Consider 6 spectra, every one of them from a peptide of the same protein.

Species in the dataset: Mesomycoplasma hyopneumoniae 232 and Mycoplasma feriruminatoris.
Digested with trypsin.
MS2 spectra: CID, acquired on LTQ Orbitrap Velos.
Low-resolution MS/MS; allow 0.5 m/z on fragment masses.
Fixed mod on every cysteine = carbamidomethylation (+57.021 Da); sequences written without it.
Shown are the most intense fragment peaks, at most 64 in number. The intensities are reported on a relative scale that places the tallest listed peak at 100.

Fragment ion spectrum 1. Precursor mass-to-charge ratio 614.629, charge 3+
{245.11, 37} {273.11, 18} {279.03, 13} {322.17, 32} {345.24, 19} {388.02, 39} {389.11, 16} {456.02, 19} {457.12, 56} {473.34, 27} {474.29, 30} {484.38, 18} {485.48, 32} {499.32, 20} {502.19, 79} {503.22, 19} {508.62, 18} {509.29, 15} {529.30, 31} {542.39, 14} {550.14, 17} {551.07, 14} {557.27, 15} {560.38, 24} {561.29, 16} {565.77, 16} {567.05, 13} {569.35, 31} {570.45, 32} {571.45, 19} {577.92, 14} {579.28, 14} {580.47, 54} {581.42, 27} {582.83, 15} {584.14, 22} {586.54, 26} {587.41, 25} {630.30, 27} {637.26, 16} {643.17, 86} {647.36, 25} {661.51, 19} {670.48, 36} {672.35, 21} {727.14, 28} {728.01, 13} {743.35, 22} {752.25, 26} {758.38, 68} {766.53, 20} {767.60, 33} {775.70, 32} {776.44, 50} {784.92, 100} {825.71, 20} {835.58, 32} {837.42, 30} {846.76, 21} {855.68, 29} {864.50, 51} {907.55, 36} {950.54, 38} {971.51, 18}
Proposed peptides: {"GDPSAAMLEVLDPEQNR": "firm"}
Explained peaks: 322.17 is y5^2, 499.32 is b6, 550.14 is y9^2, 630.30 is b7, 643.17 is y5, 672.35 is y11^2, 743.35 is b8 or y13^2, 758.38 is y6, 835.58 is y15^2, 971.51 is b10

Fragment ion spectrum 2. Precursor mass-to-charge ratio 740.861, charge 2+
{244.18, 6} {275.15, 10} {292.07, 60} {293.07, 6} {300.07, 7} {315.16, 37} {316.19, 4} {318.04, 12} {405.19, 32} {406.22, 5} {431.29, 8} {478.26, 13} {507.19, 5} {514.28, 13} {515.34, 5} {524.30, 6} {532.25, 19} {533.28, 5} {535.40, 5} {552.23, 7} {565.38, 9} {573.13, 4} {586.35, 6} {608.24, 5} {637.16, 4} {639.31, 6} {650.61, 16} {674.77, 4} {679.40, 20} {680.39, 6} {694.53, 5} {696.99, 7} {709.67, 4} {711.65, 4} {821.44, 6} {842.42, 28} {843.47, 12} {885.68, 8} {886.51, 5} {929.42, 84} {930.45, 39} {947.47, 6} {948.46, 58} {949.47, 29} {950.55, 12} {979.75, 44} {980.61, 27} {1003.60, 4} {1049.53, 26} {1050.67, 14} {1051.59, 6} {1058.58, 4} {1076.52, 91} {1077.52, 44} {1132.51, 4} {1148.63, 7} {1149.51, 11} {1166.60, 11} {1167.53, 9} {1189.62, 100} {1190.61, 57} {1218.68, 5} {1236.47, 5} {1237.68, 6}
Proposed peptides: {"YQLFSYNSYPAK": "firm"}
Explained peaks: 275.15 is b2-NH3, 292.07 is b2, 315.16 is y3, 405.19 is b3, 406.22 is b3 iso1, 478.26 is y4, 524.30 is a4, 535.40 is b4-NH3, 552.23 is b4, 565.38 is y5, 586.35 is y10-H2O^2, 639.31 is b5, 679.40 is y6, 680.39 is y6 iso1, 842.42 is y7, 843.47 is y7 iso1, 929.42 is y8, 930.45 is y8 iso1, 1003.60 is b8, 1058.58 is y9-H2O, 1076.52 is y9, 1077.52 is y9 iso1, 1148.63 is b9-H2O, 1149.51 is b9-NH3, 1166.60 is b9, 1167.53 is b9 iso1, 1189.62 is y10, 1190.61 is y10 iso1

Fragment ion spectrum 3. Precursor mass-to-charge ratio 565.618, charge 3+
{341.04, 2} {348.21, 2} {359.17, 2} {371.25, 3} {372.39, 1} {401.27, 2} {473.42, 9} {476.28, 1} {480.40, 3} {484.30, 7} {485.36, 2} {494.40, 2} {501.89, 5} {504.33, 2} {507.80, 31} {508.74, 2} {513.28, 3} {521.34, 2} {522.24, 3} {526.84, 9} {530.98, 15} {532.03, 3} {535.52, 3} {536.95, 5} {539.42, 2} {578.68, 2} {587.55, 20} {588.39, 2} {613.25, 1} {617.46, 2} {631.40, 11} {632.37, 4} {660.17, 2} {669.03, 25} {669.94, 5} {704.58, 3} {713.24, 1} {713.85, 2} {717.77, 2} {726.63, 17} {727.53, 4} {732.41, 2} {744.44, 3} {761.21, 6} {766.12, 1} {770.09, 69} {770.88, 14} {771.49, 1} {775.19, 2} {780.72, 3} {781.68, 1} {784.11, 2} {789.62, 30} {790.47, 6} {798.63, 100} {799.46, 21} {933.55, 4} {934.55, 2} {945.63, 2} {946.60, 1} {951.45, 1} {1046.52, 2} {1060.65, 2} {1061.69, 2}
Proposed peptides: {"VGSDYIDSNLFLSHK": "firm"}
Explained peaks: 371.25 is y3, 473.42 is y8^2, 484.30 is y4, 485.36 is y4 iso1, 507.80 is y13-H2O^3, 522.24 is b5, 526.84 is y14-H2O^3, 530.98 is y9^2, 587.55 is y10^2, 631.40 is y5, 632.37 is y5 iso1, 669.03 is y11^2, 726.63 is y12^2, 732.41 is b7-H2O, 744.44 is y6, 770.09 is y13^2, 789.62 is y14-H2O^2, 798.63 is y14^2, 945.63 is y8, 946.60 is y8 iso1, 1060.65 is y9, 1061.69 is y9 iso1

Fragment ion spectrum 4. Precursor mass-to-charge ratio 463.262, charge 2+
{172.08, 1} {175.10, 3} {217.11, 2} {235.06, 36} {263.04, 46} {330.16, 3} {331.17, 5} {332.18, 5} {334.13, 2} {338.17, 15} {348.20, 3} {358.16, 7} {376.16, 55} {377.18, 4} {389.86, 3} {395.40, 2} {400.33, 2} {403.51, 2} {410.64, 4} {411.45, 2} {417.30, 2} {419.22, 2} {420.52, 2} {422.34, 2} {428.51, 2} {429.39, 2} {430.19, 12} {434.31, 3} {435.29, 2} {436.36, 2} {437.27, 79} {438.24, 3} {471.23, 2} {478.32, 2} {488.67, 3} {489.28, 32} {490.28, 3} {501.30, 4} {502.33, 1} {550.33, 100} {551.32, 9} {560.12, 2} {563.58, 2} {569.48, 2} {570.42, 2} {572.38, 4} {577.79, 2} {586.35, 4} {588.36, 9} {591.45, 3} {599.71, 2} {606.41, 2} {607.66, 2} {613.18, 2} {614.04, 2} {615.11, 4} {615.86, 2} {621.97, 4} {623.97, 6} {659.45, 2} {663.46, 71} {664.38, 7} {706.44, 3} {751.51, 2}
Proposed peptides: {"DFLIVYR": "firm"}
Explained peaks: 175.10 is y1, 235.06 is a2, 263.04 is b2, 338.17 is y2, 348.20 is a3, 358.16 is b3-H2O, 376.16 is b3, 377.18 is b3 iso1, 437.27 is y3, 438.24 is y3 iso1, 471.23 is b4-H2O, 489.28 is b4, 490.28 is b4 iso1, 550.33 is y4, 551.32 is y4 iso1, 570.42 is b5-H2O, 588.36 is b5, 663.46 is y5, 664.38 is y5 iso1, 751.51 is b6

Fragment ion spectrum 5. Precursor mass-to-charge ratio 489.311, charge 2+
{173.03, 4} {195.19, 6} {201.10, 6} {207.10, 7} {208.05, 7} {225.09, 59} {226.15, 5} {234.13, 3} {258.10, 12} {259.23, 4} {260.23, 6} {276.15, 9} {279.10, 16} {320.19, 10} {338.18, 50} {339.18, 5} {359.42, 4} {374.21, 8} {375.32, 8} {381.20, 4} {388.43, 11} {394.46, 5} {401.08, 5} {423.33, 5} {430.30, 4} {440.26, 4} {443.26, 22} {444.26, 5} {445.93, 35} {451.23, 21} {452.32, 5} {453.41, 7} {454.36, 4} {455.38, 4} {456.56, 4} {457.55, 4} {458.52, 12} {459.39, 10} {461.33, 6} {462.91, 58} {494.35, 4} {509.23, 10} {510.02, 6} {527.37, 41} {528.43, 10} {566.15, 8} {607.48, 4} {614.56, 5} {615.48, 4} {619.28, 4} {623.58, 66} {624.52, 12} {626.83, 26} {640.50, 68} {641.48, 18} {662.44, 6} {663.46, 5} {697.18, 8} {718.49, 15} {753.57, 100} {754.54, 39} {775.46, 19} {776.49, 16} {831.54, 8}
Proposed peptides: {"SHLIPAVLK": "firm"}
Explained peaks: 207.10 is b2-H2O, 225.09 is b2, 260.23 is y2, 320.19 is b3-H2O, 338.18 is b3, 359.42 is y3, 423.33 is a4, 430.30 is y4, 445.93 is y8^2, 451.23 is b4, 452.32 is b4 iso1, 527.37 is y5, 528.43 is y5 iso1, 619.28 is b6, 640.50 is y6, 641.48 is y6 iso1, 718.49 is b7, 753.57 is y7, 754.54 is y7 iso1, 831.54 is b8

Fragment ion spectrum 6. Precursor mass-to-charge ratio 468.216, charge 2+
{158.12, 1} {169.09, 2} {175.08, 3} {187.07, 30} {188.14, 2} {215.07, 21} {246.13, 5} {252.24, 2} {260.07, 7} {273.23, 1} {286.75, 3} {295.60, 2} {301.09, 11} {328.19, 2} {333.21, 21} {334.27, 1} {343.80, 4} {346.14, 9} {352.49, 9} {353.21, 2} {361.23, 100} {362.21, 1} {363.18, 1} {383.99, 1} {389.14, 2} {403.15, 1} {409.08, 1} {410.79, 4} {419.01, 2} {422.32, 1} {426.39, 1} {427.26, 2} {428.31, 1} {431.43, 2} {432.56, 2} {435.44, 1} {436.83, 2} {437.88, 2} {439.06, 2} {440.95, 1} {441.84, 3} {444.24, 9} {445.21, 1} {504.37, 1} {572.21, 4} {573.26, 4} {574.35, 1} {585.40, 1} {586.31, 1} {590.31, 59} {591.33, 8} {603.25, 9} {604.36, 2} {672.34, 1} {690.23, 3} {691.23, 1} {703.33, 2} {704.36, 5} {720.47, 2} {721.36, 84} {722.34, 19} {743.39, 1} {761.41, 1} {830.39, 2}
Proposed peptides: {"DVMQESAR": "firm"}
Explained peaks: 175.08 is y1, 187.07 is a2, 215.07 is b2, 246.13 is y2, 295.60 is y5^2, 328.19 is b3-H2O, 333.21 is y3, 346.14 is b3, 361.23 is y6^2, 410.79 is y7^2, 444.24 is y4-H2O, 572.21 is y5-H2O, 573.26 is y5-NH3, 574.35 is y5-NH3 iso1, 590.31 is y5, 591.33 is y5 iso1, 603.25 is b5, 604.36 is b5 iso1, 690.23 is b6, 691.23 is b6 iso1, 703.33 is y6-H2O, 704.36 is y6-NH3, 721.36 is y6, 722.34 is y6 iso1

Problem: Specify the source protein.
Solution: Lon protease (lon, Q600B5, Mesomycoplasma hyopneumoniae).

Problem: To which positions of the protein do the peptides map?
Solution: DFLIVYR (52-58), YQLFSYNSYPAK (247-258), VGSDYIDSNLFLSHK (424-438), GDPSAAMLEVLDPEQNR (532-548), SHLIPAVLK (603-611), DVMQESAR (731-738).

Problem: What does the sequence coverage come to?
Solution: The peptides cover 68 of the 870 residues, i.e. 8%.